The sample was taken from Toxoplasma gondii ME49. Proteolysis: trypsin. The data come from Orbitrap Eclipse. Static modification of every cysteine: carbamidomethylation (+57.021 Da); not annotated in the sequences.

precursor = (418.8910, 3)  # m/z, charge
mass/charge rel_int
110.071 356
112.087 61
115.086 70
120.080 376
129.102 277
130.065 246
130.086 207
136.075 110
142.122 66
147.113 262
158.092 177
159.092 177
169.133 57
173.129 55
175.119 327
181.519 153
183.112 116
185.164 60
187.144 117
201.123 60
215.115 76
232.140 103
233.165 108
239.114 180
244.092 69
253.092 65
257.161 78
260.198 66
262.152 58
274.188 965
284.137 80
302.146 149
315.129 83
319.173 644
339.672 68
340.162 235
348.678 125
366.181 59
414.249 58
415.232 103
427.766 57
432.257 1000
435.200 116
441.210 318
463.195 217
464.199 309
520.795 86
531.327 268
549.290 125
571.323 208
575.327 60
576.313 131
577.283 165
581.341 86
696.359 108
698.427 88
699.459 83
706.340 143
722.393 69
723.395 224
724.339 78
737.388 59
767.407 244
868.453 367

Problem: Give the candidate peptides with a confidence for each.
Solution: TTHTPWVLSGR, high, 99%

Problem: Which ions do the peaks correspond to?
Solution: 110.071 [immonium H], 112.087 [immonium R-NH3], 158.092 [y1-NH3], 159.092 [immonium W], 175.119 [y1], 215.115 [y2-NH3], 232.140 [y2], 257.161 [y5-H2O^2+], 302.146 [y3-NH3], 319.173 [y3], 340.162 [b3], 414.249 [y4-H2O], 415.232 [y4-NH3], 432.257 [y4], 441.210 [b4], 531.327 [y5], 724.339 [b6]

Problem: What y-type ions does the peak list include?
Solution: y1, y2, y3, y4 and y5.

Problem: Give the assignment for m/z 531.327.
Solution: The peak at m/z 531.327 is the ion y5, which here means the last 5 residues (VLSGR), charge 1+.

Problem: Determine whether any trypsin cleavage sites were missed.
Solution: There are none.

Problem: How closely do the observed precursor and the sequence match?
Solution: Theoretical m/z = 418.8912, thus error = -0.4 ppm.